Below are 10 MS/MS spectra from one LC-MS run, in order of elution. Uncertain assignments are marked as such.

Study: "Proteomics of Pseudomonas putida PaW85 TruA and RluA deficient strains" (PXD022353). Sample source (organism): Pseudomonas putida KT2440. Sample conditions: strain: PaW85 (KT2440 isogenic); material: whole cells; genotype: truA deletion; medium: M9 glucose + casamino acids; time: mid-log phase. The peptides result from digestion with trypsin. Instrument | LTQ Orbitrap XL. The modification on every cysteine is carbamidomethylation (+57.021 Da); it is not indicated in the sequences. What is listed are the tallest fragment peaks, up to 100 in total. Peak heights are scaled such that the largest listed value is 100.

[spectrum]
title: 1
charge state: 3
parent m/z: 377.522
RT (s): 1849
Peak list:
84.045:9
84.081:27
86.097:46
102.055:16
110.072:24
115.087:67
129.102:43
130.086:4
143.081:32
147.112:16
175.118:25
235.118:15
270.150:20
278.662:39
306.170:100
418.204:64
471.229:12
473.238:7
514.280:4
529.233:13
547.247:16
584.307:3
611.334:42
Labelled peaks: 175.118: y1 +R, 418.204: y4 +GGE, 547.247: y5 +E, 473.238: y8 2+ +REL, 471.229: b4, 584.307: b5 +L, 529.233: y5-H2O, 84.045: immonium E-H2O, 86.097: immonium L/I, 102.055: immonium E
Possible sequences:
  GQRELEGGER 0.99
Formula: C44H75N17O18

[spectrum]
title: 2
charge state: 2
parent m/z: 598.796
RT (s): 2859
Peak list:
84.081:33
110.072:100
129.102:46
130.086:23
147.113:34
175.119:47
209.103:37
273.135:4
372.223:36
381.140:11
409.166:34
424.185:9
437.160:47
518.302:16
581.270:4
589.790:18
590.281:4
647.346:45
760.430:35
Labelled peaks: 175.119: y1 +R, 518.302: y4 +SQK, 647.346: y5 +E, 760.430: y6 +L, 437.160: b4, 409.166: a4, 589.790: prec-H2O 2+, 590.281: prec-NH3 2+, 84.081: immonium K-NH3, 110.072: immonium H
Possible sequences:
  (pyro)-QMGHLESQKR 0.90
Formula: C49H81N17O16S

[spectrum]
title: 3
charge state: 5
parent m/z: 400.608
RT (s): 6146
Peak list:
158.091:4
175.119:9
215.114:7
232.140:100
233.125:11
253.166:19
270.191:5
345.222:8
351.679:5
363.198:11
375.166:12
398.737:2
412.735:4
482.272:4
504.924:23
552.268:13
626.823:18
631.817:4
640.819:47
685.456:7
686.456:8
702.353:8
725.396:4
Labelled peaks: 175.119: y1 +R, 232.140: y2 +G, 345.222: y3 +I, 270.191: b2 +IR, 482.272: b4 +PD, 725.396: b6 +KD, 363.198: b6 2+, 412.735: b7 2+ +V, 640.819: b11 2+, 552.268: b14 3+ +PYN, 158.091: y1-NH3, 215.114: y2-NH3, 702.353: y6-NH3, 351.679: y6-NH3 2+, 253.166: b2-NH3, 233.125: b4-NH3 2+, 631.817: b11-H2O 2+, 375.166: int(PYN)
Possible sequences:
  IRPDKDVDGFHPYNIGR 0.99
Formula: C89H135N27O26

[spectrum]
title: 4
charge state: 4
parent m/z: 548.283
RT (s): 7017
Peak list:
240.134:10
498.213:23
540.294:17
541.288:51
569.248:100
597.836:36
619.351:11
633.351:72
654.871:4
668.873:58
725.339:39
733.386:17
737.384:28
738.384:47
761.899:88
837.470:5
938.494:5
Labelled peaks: 498.213: y3 +CYR, 569.248: y4 +A, 725.339: y6 +GV, 541.288: b10 2+, 597.836: b11 2+ +I, 633.351: b12 2+ +A, 668.873: b13 2+ +A, 733.386: b14 2+ +E, 761.899: b15 2+ +G
Possible sequences:
  RLPLGGSRDEIAAEGVACYR 0.45
  RLPIGGSRDEIAAEGVACYR 0.45
The I/L forms fit the peaks equally well.

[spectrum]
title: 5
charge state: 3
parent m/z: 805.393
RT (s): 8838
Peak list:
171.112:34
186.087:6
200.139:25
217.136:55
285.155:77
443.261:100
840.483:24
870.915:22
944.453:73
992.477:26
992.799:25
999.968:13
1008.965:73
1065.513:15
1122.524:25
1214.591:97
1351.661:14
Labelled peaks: 443.261: y4, 1214.591: y10, 1351.661: y11 +H, 870.915: y14 2+ +NQF, 944.453: y15 2+ +F, 1008.965: y16 2+ +E, 1065.513: y17 2+ +L, 1122.524: y18 2+ +N, 171.112: b2 +VA, 285.155: b3 +N, 200.139: y2-H2O, 999.968: y16-H2O 2+, 186.087: int(AN)
Possible sequences:
  VANLEFNQFHPTCLYHPQAK 0.90
Formula: C110H160N30O30S

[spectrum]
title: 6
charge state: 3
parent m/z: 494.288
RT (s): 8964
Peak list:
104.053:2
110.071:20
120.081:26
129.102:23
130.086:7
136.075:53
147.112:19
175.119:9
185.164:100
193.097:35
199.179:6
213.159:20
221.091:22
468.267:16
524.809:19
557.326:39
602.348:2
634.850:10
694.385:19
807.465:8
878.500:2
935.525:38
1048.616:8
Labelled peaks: 147.112: y1 +K, 557.326: y5, 694.385: y6 +H, 807.465: y7 +I, 878.500: y8 +A, 935.525: y9 +G, 468.267: y9 2+, 1048.616: y10 +L, 524.809: y10 2+, 634.850: y12 2+ +GY, 213.159: b2 +LV, 129.102: y1-H2O, 130.086: y1-NH3, 185.164: a2, 193.097: int(GY-CO), 221.091: int(GY), 110.071: immonium H, 136.075: immonium Y
Possible sequences:
  LVGYLGAIHPELAK 0.99
Formula: C70H113N17O18

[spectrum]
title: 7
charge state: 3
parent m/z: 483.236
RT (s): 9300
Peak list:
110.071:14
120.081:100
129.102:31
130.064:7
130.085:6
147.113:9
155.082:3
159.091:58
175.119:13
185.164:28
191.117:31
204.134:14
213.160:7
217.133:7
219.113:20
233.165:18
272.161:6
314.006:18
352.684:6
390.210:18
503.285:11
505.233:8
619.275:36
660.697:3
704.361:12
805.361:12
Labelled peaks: 175.119: y1 +R, 390.210: y3 +SQ, 505.233: y4 +D, 619.275: y5 +N, 805.361: y6 +W, 213.160: b2 +LV, 185.164: a2, 120.081: immonium F, 159.091: immonium W
Possible sequences:
  LVDAPFWNDSQR 0.99
Formula: C65H94N18O20

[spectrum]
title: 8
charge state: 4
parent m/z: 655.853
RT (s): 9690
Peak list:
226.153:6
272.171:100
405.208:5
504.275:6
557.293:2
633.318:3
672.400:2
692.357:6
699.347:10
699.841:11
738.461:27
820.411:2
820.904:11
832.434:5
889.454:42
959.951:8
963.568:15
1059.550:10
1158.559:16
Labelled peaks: 405.208: y3 +TER, 504.275: y4 +V, 633.318: y5 +E, 1158.559: y10, 692.357: b6
Possible sequences:
  AIKYDTYGVLLPKPEVAEEVTER 0.60
  another sequence or form 0.40

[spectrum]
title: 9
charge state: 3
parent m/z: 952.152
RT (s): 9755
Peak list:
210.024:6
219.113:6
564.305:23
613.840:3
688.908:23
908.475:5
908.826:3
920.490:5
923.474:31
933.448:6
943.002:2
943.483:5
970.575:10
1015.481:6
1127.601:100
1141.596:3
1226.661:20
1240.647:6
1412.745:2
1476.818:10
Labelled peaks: 1127.601: y10, 564.305: y10 2+, 1226.661: y11 +V, 613.840: y11 2+, 920.490: y18 2+, 219.113: b2 +FA, 1015.481: b9
Possible sequences:
  FASPLEQQNPATSASVVPMMVHVTGKK 0.60
  another sequence or form 0.40

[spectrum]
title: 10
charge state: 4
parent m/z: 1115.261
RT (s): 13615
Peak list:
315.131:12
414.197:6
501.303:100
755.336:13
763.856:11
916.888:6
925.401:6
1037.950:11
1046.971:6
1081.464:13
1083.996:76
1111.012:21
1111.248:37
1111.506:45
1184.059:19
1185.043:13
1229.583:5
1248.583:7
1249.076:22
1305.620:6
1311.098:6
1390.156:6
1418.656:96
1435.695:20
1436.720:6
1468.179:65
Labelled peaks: 501.303: y5, 1435.695: y12, 1083.996: y19 2+, 1184.059: y21 2+ +SL, 1248.583: y22 2+ +E, 763.856: b13 2+, 925.401: b15 2+ +YC, 1046.971: y18-NH3 2+, 755.336: b13-NH3 2+, 916.888: b15-NH3 2+, 1037.950: b17-NH3 2+, 1081.464: b18-NH3 2+, 1111.012: prec-NH3 4+
Possible sequences:
  QAFEEAIHTHAYQYCIESLGMDEGEIFNMYHEIPSVAK 0.60
  another sequence or form 0.40